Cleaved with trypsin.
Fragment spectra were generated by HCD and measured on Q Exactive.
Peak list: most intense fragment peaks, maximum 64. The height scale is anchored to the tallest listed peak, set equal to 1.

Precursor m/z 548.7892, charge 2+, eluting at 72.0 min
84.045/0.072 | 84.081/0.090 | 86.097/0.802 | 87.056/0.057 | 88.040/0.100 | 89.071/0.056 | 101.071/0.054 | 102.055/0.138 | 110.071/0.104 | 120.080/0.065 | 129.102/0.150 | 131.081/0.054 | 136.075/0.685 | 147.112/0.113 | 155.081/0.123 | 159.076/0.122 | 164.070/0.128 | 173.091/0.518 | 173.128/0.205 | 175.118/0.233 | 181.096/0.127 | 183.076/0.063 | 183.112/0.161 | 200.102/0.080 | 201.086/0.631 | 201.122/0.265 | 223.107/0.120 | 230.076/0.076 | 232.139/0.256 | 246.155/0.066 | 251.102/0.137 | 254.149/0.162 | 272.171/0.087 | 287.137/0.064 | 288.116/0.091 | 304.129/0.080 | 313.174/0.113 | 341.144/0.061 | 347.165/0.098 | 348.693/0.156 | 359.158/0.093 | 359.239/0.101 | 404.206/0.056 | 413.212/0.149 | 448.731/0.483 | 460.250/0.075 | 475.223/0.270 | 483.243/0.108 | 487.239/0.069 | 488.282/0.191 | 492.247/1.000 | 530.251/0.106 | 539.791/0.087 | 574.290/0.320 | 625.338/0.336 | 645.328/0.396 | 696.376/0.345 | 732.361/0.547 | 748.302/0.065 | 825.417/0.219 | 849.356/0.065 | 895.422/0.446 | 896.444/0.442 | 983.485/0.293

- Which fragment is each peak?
  y1 175.118 | y2 246.155 | y3 359.239 | y4 488.282 | y5 625.338 | y5++ 313.174 | y6 696.376 | y6++ 348.693 | y7 825.417 | y7++ 413.212 | y8++ 448.731 | y9 983.485 | y9++ 492.247 | b2 201.122 | y7-H2O++ 404.206 | y9-H2O++ 483.243 | b2-H2O 183.112 | b3-H2O 254.149 | a2 173.128 | int. SA-CO 131.081 | int. SA 159.076 | int. AE-CO 173.091 | int. AE-H2O 183.076 | int. AE 201.086 | int. SAE 288.116 | immonium E-H2O 84.045 | immonium L/I 86.097 | immonium E 102.055 | immonium H 110.071

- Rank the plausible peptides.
  ISAEAHELAR
Probability correct: 99%

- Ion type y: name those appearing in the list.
  y1, y2, y3, y4, y5, y6, y7, y8 and y9.

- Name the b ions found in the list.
  b2.